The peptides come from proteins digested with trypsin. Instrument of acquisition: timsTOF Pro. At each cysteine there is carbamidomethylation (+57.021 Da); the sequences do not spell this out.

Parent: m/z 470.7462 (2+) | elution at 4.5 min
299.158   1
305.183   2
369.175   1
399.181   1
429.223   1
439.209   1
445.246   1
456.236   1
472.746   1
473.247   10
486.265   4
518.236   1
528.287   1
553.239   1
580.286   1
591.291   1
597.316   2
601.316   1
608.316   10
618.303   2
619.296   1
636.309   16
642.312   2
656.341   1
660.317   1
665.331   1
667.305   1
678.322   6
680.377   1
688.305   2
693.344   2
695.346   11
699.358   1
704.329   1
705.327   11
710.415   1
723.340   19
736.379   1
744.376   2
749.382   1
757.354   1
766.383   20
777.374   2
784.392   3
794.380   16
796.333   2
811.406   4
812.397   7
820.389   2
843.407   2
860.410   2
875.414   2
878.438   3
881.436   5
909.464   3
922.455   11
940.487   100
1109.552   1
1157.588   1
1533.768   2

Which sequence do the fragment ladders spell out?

Precursor: m/z 470.7462; charge: 2+; neutral mass: 939.478 Da.

y fragments, read from the C-terminus, starting with one water and one proton (19.018):
y ion 305.183: +286.165 = an unresolved gap
y ion 642.312: +337.129 = an unresolved gap
y ion 784.392: +142.080 = possibly A + A
Last y -> MH+ (whole peptide): 156.09 = R

Start at 1.007 (a proton) and follow the b series from the N-terminus:
b ion 473.247: +472.240 = an unresolved gap
b ion 636.309: +163.062 = Y
b ion 723.340: +87.031 = S
b ion 794.380: +71.040 = A
End of the b ladder to MH+ - H2O: 128.09 = K

Between the cleavages of b 473.247 and y 642.312, by the precursor mass: 174.07 = possibly S + S

What the steps support is R[142.080][174.07]YSAK; they leave the rest open.

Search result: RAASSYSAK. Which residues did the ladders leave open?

142.080: AA, 142.074 by calculation
174.07: SS, 174.064 by calculation
Peptide mass: 939.477 Da (calculated).

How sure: near certain, 99%
Fragment ions:
mz,ion
940.487,precursor
766.383,y(8)-H2O
723.340,b(7)
636.309,b(6)
794.380,b(8)
695.346,y(7)-H2O
705.327,b(7)-H2O
608.316,a(6)
473.247,b(5)
784.392,y(8)
305.183,y(3)
618.303,b(6)-H2O
642.312,y(6)